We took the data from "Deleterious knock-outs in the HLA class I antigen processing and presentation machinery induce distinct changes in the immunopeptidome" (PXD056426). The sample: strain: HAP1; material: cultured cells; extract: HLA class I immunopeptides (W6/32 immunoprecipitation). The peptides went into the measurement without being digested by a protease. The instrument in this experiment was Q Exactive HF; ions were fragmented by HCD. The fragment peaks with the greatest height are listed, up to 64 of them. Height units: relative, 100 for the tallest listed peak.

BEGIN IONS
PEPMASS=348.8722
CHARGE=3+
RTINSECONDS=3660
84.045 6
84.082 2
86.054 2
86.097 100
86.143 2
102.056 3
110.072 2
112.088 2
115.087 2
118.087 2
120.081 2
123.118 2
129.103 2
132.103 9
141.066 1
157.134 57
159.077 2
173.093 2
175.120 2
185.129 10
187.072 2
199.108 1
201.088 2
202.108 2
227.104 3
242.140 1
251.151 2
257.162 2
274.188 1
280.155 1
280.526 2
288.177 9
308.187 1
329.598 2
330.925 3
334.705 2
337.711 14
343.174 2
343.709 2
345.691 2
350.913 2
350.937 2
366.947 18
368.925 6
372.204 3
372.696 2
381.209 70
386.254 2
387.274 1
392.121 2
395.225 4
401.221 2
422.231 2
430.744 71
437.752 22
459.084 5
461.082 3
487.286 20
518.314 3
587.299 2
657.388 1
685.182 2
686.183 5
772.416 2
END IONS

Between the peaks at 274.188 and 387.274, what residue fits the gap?
The gap comes to 113.086. The residue that fits is leucine or isoleucine (L/I), residue mass 113.084.

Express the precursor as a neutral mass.
M = (m/z − 1.00728) × 3 = 1043.595 Da.

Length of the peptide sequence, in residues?
Length: 9 residues.

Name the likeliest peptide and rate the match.
ALADRMLRV
Match probability: 99%
Not ruled out: none found

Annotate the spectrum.
- y1+, 118.087
- y2+, 274.188
- y3+, 387.274
- y4+, 518.314
- y5++, 337.711
- y6++, 395.225
- y7++, 430.744
- y8++, 487.286
- b2+, 185.129
- y2-NH3+, 257.162
- y5-NH3+, 657.388
- y6-NH3+, 772.416
- y7-NH3++, 422.231
- a2+, 157.134
- internal AD-CO, 159.077
- internal AD, 187.072
- internal ADR, 343.174
- Imm-L/I, 86.097
- Imm-R-NH3, 112.088